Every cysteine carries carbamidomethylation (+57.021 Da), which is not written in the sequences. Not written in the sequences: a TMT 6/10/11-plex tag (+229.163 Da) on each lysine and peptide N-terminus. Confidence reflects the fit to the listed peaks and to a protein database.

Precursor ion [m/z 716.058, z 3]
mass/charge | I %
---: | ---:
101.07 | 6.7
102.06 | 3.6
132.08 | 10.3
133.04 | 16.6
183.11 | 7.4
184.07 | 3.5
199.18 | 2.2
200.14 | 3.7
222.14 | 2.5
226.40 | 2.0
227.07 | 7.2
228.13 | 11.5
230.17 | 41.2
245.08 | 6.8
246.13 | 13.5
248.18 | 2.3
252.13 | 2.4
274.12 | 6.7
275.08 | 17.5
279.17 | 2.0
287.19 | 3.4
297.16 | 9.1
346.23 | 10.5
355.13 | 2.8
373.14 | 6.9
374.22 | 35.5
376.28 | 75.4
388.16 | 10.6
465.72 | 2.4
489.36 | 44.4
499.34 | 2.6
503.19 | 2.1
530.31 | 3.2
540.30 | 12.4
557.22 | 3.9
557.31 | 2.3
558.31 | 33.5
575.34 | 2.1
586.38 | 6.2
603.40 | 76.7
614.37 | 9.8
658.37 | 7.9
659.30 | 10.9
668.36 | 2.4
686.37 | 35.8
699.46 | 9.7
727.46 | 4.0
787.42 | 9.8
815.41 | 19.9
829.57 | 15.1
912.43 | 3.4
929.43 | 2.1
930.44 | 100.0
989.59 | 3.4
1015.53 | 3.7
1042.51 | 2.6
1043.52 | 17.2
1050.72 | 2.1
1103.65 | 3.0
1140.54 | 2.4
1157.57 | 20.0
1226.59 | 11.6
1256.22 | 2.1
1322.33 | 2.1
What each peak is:
| m/z | ion |
|---|---|
| 376.28 | y1 |
| 489.36 | y2 |
| 603.40 | y3 |
| 829.57 | y5 |
| 1103.65 | y7 |
| 287.19 | b1 |
| 374.22 | b2 |
| 558.31 | b4 |
| 686.37 | b5 |
| 815.41 | b6 |
| 930.44 | b7 |
| 1043.52 | b8 |
| 1157.57 | b9 |
| 586.38 | y3-17 |
| 699.46 | y4-17 |
| 540.30 | b4-18 |
| 668.36 | b5-18 |
| 912.43 | b7-18 |
| 1140.54 | b9-17 |
| 346.23 | a2 |
| 530.31 | a4 |
| 658.37 | a5 |
| 787.42 | a6 |
| 200.14 | int(LN-28) |
| 227.07 | int(ED-18) |
| 228.13 | int(LN) |
| 245.08 | int(ED) |
| 246.13 | int(CI-28) |
| 274.12 | int(CI) |
| 275.08 | int(NC) |
| 355.13 | int(QED-18) |
| 373.14 | int(QED) |
| 388.16 | int(LNC) |
| 503.19 | int(DLNC) |
| 101.07 | immonium Q |
| 102.06 | immonium E |
| 133.04 | immonium C(cam) |
| 230.17 | whole tag |
Putative peptide: GSPSQEDLNCIINLK
Probability correct: 99%
Chemical formula: C86[13C]8H158N22[15N]2O30S | Calculated mass: 2145.1505 Da | Intensity explained: 86% | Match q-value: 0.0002 | Order not shown by the fragments: P3-S4

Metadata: The sample was prepared from Homo sapiens. Experimental condition: material: lysate mix of HEK293, K-562, HepG2 cells and placenta; method: kinobeads pull-down, TMT labelled. Proteolysis was carried out with trypsin.